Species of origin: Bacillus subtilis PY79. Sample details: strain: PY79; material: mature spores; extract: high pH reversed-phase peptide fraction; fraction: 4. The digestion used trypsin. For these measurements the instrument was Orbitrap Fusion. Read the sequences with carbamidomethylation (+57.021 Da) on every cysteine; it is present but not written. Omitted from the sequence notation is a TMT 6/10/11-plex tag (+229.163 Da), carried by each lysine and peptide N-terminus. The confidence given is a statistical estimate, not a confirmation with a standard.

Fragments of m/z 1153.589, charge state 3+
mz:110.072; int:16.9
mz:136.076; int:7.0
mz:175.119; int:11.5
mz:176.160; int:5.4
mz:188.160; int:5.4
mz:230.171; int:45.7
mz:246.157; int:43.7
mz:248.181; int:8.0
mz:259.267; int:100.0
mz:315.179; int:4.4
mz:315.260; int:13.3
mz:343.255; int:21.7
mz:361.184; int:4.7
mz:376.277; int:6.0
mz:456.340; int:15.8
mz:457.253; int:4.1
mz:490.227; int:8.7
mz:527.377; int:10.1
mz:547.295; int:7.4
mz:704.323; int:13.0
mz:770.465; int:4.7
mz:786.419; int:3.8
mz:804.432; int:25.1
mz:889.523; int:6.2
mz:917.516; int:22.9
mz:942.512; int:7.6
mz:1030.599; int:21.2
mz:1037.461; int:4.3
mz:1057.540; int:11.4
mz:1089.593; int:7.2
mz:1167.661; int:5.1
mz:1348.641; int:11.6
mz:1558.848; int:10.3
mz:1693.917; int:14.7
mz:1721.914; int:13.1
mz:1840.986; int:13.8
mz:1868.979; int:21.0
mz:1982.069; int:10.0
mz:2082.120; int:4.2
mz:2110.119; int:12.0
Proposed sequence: LLAGGEGDDSKGYFIQPTIFADVDEN[Deamidated]AR picked at isotope +1
Confidence: fairly high, 90%
Close rivals: n/a
Theoretical neutral mass: 3456.7455 Da
Cleavages seen: 17 of 27
Neutral mass: 3457.745 Da (M+1 peak)
Fragment annotation: 136.076 is immonium Y, 175.119 is y(1), 230.171 is whole tag, 246.157 is y(2), 315.260 is a(1), 343.255 is b(1), 361.184 is y(3), 456.340 is b(2), 490.227 is y(4), 527.377 is b(3), 704.323 is y(6), 770.465 is b(6), 942.512 is b(8), 1037.461 is y(9), 1057.540 is b(9), 1348.641 is y(12), 1558.848 is b(12), 1693.917 is a(13), 1721.914 is b(13), 1840.986 is a(14), 1868.979 is b(14), 1982.069 is b(15), 2082.120 is a(16), 2110.119 is b(16)